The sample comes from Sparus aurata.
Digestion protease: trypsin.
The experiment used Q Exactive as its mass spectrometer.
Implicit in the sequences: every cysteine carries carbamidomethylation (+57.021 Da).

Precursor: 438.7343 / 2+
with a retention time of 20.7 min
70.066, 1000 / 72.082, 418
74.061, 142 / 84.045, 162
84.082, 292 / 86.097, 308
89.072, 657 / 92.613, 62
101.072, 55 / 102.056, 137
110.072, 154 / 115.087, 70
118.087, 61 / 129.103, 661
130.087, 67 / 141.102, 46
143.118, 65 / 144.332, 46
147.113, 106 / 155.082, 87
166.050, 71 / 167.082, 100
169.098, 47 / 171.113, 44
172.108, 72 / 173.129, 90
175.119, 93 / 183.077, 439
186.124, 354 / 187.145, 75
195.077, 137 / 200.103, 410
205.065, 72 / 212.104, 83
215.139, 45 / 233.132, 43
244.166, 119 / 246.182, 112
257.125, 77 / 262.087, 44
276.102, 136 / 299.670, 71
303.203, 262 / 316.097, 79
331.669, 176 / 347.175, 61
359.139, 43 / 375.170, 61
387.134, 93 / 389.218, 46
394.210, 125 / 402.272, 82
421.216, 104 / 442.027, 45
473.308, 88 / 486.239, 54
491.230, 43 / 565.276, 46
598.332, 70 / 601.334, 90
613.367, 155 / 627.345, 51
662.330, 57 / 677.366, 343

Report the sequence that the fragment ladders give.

With a charge of 2+, the precursor at m/z 438.7343 amounts to 875.454 Da as a neutral molecule.

y fragments, read from the C-terminus, starting with one water and one proton (19.018):
y1 118.087: +99.069 = V
y2 246.182: +128.095 = K
y3 303.203: +57.021 = G
y4 402.272: +99.069 = V
y5 473.308: +71.036 = A
y7 677.366: +204.058 = a gap consistent with G + M(+15.99)
End of the y ladder to MH+: 199.10 = a gap consistent with A + Q

b-ion ladder, read starting at the N-terminus, from a single proton (1.007):
b2 200.103: +199.096 = a gap consistent with A + Q
b3 257.125: +57.022 = G

b 257.125 plus y 473.308 differs from the neutral mass plus two protons by 147.04 = M(+15.99)

Reading, N- to C-terminus: [gap 199.096]GM(ox)AVGKV (unresolved stretches are given as masses).

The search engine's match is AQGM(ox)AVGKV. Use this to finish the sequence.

199.096 Da is AQ, whose residues add up to 199.096.
Its calculated mass is 875.453 Da, and the precursor gives 875.454.

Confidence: 99%
Fragment assignments: Imm-V = 72.082 | Imm-Q-NH3 = 84.045 | Imm-K-NH3 = 84.082 | Imm-Q = 101.072 | y1 = 118.087 | a2 = 172.108 | b2-NH3 = 183.077 | b2 = 200.103 | y2 = 246.182 | b3 = 257.125 | int(GM(ox)A) = 276.102 | y3 = 303.203 | int(GM(ox)AV) = 375.170 | b4-NH3 = 387.134 | y4 = 402.272 | y5 = 473.308 | y7-CH4SO = 613.367 | y7 = 677.366